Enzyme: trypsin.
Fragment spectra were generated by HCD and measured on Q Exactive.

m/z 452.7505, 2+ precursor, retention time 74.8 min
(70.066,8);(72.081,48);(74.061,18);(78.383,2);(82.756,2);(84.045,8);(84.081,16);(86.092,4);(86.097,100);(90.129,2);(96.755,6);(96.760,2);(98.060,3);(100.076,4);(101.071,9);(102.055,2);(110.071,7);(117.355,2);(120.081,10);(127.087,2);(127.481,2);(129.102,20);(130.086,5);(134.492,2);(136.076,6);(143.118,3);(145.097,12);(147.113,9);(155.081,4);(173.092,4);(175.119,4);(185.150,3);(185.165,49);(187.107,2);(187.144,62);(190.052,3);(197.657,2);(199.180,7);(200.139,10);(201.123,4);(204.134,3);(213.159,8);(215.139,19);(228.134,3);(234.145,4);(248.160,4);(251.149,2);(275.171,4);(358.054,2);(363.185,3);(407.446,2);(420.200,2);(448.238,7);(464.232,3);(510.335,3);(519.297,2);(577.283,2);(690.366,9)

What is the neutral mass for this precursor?
The neutral mass is 903.486 Da, from (m/z − 1.00728) × 2.

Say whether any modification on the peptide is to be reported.
No reportable modification.

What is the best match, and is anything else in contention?
1) TLLEAETK (0.90)

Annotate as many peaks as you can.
{"74.06": "a1", "84.05": "immonium E-H2O", "84.08": "immonium K-NH3", "86.10": "immonium L/I", "102.06": "immonium E", "129.10": "y1-H2O", "130.09": "y1-NH3", "147.11": "y1", "187.14": "a2", "215.14": "b2", "248.16": "y2", "448.24": "y4", "577.28": "y5", "690.37": "y6"}

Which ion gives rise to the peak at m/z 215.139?
The peak at m/z 215.139 is assigned to b2, which represents the first 2 residues (TL), charge 1+.